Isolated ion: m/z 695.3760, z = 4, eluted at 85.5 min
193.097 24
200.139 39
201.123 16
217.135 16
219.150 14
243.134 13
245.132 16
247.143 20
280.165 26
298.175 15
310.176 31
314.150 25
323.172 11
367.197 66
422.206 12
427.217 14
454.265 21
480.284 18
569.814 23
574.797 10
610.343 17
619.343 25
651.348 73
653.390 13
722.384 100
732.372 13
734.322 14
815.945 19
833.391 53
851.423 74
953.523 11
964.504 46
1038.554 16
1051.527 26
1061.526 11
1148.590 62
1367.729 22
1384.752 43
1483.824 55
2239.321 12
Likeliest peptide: KAPGSVIKGDANVFVFPSLEAGNIGYK, firm, 99%
Mods: none; Chemical formula: C128H200N32O37; Calculated mass: 2777.4752 Da; Share of listed intensity explained: 80%; Cleavages seen: 16 of 26; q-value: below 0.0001; From protein: Phosphate acetyltransferase (pta, A0A0B6AW92); Residues: 251-277; Organism: Priestia megaterium; Observed mass: 2777.475 Da; Order taken from the database: K1-A2, P3-I7, K8-D10, A11-N12, G22-N23, Y26-K27
Assignments:
193.097 24 ?
200.139 39 b2
201.123 16 int. SL
217.135 16 ?
219.150 14 int. VF-CO
243.134 13 int. LE
245.132 16 ?
247.143 20 int. VF
280.165 26 b3-NH3
298.175 15 int. PSL
310.176 31 y2
314.150 25 ?
323.172 11 ?
367.197 66 y3
422.206 12 ?
427.217 14 int. PSLE
454.265 21 int. PGSVI
480.284 18 y4
569.814 23 b12^2+
574.797 10 y11^2+
610.343 17 b13-H2O^2+
619.343 25 b13^2+
651.348 73 y6
653.390 13 b7
722.384 100 y7
732.372 13 ?
734.322 14 ?
815.945 19 b16^2+
833.391 53 ?
851.423 74 y8
953.523 11 b10
964.504 46 y9
1038.554 16 ?
1051.527 26 y10
1061.526 11 ?
1148.590 62 y11
1367.729 22 b14-NH3
1384.752 43 b14
1483.824 55 b15
2239.321 12 ?

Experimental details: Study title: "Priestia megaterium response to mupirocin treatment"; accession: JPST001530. Organism: Priestia megaterium NBRC 15308 = ATCC 14581. Recorded for this sample: strain: NBRC 15308 (ATCC 14581). Proteolysis: trypsin. What were the spectra measured on? Q Exactive.